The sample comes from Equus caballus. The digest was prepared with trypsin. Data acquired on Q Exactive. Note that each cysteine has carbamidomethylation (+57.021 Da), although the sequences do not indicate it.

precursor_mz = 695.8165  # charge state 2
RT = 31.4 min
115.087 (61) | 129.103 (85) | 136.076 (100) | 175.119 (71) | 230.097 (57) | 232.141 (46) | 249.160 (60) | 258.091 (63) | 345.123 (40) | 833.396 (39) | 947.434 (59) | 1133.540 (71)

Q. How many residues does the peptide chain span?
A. Its length is 12 residues.

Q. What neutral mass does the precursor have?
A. The calculation (m/z − 1.00728) × 2 returns 1389.618 Da.

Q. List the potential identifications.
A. {"PCSVNAQCIEGR": 0.99}

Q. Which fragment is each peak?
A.
y1: 175.119
a2: 230.097
y2: 232.141
b2: 258.091
b3: 345.123
y7: 833.396
y8: 947.434
y10: 1133.540

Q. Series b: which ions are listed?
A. b2 and b3.

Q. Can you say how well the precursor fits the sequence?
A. The computed m/z is 695.8137; the error is therefore +4.0 ppm.